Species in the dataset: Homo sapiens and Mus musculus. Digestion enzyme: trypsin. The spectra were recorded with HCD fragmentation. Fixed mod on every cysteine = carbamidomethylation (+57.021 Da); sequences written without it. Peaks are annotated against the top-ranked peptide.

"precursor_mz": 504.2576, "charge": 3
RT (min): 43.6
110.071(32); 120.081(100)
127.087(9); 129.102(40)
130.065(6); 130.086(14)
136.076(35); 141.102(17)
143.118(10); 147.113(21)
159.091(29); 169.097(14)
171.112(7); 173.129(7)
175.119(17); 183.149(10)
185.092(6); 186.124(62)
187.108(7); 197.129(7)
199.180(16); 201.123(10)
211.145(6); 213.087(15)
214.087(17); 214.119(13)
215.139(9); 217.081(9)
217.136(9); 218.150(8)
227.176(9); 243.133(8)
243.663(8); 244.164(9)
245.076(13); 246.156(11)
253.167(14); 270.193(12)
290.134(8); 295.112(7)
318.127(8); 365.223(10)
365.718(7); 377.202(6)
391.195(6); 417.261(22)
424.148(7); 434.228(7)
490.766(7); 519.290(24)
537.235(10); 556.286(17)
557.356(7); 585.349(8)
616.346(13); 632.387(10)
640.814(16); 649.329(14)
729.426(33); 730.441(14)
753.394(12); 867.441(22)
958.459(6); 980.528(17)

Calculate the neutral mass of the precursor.
Subtract 1.00728 from the m/z and multiply the result by 3: 1509.751 Da.

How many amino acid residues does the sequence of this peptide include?
The peptide has 12 residues.

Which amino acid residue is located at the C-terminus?
R, that is, arginine.

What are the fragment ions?
110.071 [imm(H)], 159.091 [imm(W)], 175.119 [y1], 186.124 [a2], 214.119 [b2], 246.156 [y2], 377.202 [y6(2+)], 434.228 [y7(2+)], 490.766 [y8(2+)], 556.286 [y9(2+)], 616.346 [y5], 640.814 [y10-17(2+)], 649.329 [y10(2+)], 753.394 [y6], 867.441 [y7], 980.528 [y8]

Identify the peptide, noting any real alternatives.
NVWMINHLQEAR, probability 99%

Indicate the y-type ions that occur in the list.
y1, y2, y5, y6, y7, y8, y9 and y10.

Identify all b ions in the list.
b2.

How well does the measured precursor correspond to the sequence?
The expected m/z is 504.2576, making the error -0.1 ppm.

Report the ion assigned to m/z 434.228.
The peak at m/z 434.228 is the ion y7(2+), which here means the last 7 residues (NHLQEAR), charge 2+.